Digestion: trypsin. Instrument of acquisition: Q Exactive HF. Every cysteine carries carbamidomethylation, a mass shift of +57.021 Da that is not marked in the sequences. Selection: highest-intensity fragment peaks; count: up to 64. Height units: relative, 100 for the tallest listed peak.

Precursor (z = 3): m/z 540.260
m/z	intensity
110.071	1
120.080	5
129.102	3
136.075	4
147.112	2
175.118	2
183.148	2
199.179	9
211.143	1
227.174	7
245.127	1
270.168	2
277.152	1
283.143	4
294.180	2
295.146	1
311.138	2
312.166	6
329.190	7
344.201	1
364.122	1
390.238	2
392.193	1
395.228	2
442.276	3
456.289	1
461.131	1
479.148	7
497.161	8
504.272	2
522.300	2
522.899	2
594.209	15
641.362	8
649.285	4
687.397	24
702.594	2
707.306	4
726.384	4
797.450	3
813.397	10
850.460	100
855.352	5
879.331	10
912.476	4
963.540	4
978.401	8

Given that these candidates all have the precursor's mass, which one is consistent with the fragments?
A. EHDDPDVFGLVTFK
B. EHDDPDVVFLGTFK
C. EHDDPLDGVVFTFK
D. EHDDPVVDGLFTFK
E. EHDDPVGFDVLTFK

Answer: C

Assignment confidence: near certain, 99%
Assigned peaks:
imm. H: 110.07
imm. F: 120.08
y1-H2O: 129.10
y1: 147.11
y2-NH3: 277.15
y2: 294.18
b3-H2O: 364.12
y3: 395.23
b4-H2O: 479.15
b4: 497.16
y9-H2O 2+: 504.27
b5: 594.21
y5: 641.36
b6: 707.31
y7: 797.45
b8: 879.33
y8: 912.48
b9: 978.40